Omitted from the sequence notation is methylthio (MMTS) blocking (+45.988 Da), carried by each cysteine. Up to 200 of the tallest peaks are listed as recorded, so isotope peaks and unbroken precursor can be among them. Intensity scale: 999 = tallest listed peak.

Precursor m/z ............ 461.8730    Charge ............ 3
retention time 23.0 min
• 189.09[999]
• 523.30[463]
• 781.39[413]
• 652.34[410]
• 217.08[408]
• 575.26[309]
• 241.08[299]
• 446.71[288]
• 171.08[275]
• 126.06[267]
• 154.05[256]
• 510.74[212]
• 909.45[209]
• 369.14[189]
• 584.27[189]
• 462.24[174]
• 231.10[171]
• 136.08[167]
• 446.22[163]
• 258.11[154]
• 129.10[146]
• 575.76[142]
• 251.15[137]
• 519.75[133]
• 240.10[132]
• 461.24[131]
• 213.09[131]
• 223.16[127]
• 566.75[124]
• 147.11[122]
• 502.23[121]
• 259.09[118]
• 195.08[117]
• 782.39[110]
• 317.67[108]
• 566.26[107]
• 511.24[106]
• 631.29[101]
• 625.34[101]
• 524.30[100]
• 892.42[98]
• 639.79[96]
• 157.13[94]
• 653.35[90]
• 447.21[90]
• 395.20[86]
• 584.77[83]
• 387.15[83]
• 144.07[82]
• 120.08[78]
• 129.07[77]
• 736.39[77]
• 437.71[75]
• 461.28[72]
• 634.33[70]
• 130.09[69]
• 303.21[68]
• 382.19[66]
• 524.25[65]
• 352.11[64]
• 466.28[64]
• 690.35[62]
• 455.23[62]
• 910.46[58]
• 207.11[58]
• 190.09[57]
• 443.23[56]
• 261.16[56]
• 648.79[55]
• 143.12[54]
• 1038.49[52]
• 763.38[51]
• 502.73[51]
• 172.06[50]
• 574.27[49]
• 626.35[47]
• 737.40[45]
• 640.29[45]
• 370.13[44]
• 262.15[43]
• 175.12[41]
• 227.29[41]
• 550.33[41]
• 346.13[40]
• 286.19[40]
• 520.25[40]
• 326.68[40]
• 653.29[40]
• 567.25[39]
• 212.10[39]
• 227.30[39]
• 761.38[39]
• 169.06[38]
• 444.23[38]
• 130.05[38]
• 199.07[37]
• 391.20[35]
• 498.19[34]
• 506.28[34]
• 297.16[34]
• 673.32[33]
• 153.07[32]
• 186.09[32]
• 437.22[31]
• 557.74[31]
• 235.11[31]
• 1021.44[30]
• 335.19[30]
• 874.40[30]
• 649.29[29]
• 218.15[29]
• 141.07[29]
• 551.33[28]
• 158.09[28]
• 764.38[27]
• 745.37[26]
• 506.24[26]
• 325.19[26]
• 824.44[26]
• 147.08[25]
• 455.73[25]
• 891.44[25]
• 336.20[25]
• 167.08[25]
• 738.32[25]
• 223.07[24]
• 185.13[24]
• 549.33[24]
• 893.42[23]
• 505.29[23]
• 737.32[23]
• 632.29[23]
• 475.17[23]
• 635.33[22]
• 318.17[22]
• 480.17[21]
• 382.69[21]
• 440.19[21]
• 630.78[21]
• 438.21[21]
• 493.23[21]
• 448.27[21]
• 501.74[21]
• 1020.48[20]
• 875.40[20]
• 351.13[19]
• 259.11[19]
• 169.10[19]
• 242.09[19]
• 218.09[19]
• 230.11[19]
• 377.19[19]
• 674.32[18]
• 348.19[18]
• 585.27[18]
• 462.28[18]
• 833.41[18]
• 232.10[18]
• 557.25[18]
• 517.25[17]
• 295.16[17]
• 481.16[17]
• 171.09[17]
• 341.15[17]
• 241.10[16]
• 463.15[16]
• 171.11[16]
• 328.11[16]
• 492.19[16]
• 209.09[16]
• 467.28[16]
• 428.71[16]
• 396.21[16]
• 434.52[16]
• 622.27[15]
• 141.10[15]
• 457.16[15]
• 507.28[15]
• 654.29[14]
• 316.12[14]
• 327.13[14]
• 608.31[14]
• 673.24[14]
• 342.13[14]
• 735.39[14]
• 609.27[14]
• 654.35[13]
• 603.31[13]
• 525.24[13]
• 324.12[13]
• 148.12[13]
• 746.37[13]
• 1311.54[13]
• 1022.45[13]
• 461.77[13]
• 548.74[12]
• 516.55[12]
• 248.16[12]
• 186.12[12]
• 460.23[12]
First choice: SEEEQEEGYRK, probability 0.99
Formula: C56H86N16O25
Monoisotopic mass: 1382.5950 Da
Error: +1.6 ppm
Bonds covered: 10 of 10
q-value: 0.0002
From protein: Uncharacterized protein At5g39570 (At5g39570, Q9FKA5)
Residues: 244-254
Precursor neutral mass: 1382.597 Da
Residues the ladder does not order: none
Labelled peaks:
a2: 189.09
y4: 523.30
y6: 781.39
y5: 652.34
b2: 217.08
y9-H2O(2+): 575.26
int(EE-H2O): 241.08
y7-NH3(2+): 446.71
y8-H2O(2+): 510.74
y7: 909.45
int(EEQ-H2O): 369.14
y9(2+): 584.27
int(EE-CO): 231.10
imm. Y: 136.08
y7-H2O(2+): 446.22
int(EQ): 258.11
y1-H2O: 129.10
y9-H2O(2+)+i: 575.76
y8(2+): 519.75
int(EQ-H2O): 240.10
y1: 147.11
int(EE): 259.09
y6+i: 782.39
y5-H2O(2+): 317.67
y8-H2O(2+)+i: 511.24
y4+i: 524.30
y7-NH3: 892.42
y10-H2O(2+): 639.79
y5+i: 653.35
y7-NH3(2+)+i: 447.21
y9(2+)+i: 584.77
int(EEQ): 387.15
y5-H2O: 634.33
y1-NH3: 130.09
y2: 303.21
y6-H2O(2+): 382.19
y3: 466.28
y7(2+): 455.23
y7+i: 910.46
a2+i: 190.09
y10(2+): 648.79
y8: 1038.49
y6-H2O: 763.38
y10-H2O(2+)+i: 640.29
y4(2+): 262.15
b3: 346.13
y2-NH3: 286.19
y8(2+)+i: 520.25
y5(2+): 326.68
b2-H2O: 199.07
y6(2+): 391.20
y4-NH3: 506.28
y10(2+)+i: 649.29
y6-H2O+i: 764.38
int(EGYR): 506.24
y7(2+)+i: 455.73
y7-H2O: 891.44
y7-NH3+i: 893.42
y4-H2O: 505.29
b4: 475.17
y5-H2O+i: 635.33
y5-H2O(2+)+i: 318.17
y6-H2O(2+)+i: 382.69
y8-H2O: 1020.48
int(EQ)+i: 259.11
int(EE-H2O)+i: 242.09
b2+i: 218.09
int(EQ-CO): 230.11
int(GYR): 377.19
y9(2+)+2i: 585.27
int(EE-CO)+i: 232.10
int(EQ-H2O)+i: 241.10
b3-H2O: 328.11
y3+i: 467.28
b4-H2O: 457.16
y4-NH3+i: 507.28
int(EEG): 316.12
y5+2i: 654.35
y1+i: 148.12

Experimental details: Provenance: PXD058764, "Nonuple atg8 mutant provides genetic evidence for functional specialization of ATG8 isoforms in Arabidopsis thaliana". Derived from Arabidopsis thaliana. Recorded for this sample: strain: Col-0; material: seedlings, 7-day-old; extract: streptavidin pull-down of biotinylated proteins, on-bead trypsin digest. Enzyme: trypsin. Mass spectrometer Orbitrap Exploris 480, fragmentation HCD.